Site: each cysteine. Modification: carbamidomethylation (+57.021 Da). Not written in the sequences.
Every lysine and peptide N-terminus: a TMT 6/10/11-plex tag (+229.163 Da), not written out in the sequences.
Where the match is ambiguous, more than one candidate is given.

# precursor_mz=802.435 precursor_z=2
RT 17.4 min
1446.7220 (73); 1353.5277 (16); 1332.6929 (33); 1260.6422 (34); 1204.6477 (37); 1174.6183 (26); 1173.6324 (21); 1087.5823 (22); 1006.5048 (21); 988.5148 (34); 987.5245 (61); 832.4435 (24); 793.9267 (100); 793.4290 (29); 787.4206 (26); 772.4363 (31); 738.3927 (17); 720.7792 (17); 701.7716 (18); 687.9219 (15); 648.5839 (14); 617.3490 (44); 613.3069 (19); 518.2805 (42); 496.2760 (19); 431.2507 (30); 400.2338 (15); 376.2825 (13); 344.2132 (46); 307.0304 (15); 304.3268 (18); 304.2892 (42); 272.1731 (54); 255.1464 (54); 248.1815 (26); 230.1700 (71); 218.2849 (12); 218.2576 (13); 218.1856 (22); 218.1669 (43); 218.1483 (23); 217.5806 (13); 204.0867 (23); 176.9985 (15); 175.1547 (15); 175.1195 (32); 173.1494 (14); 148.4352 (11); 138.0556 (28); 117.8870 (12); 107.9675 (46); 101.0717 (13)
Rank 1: NSSVSQSSVVQPR
Match confidence: secure
Lower-ranked matches: none
Explained intensity: 56% | Cleavages seen: 9 of 12 | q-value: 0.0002 | Precursor neutral mass: 1602.855 Da | Order taken from the database: S5-Q6
Explained peaks: {"175.12": "y1 +R", "272.17": "y2 +P", "400.23": "y3 +Q", "772.44": "y7", "987.52": "y9 +SQ", "1173.63": "y11 +SV", "1260.64": "y12 +S", "344.21": "b1 +N", "431.25": "b2 +S", "518.28": "b3 +S", "617.35": "b4 +V", "832.44": "b6 +SQ", "1006.50": "b8 +SS", "1204.65": "b10 +VV", "1332.69": "b11 +Q", "255.15": "y2-NH3", "988.51": "b8-H2O", "1087.58": "b9-H2O", "793.43": "prec-H2O(2+)", "793.93": "prec-NH3(2+)", "101.07": "imm(Q)", "230.17": "tag ion"}

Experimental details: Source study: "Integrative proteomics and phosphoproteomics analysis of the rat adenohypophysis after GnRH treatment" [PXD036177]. Taxonomy: Rattus norvegicus. enzyme=trypsin. The measurements used Q Exactive HF as the mass spectrometer and HCD for fragmentation.